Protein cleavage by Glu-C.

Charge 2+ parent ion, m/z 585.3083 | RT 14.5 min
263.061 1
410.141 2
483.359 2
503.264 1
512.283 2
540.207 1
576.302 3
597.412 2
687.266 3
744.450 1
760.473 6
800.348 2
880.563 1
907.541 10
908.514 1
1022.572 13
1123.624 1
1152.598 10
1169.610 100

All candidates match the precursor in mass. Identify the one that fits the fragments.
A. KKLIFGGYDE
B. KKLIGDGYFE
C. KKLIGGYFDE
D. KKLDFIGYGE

C, KKLIGGYFDE. Per candidate, the matched b and y ions number 5 for A, 4 for B, 7 for C and 2 for D.

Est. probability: 99%
Assigned peaks: 483.359 b4, 576.302 precursor-H2O++, 597.412 b6, 687.266 y6, 760.473 b7, 800.348 y7, 907.541 b8, 1022.572 b9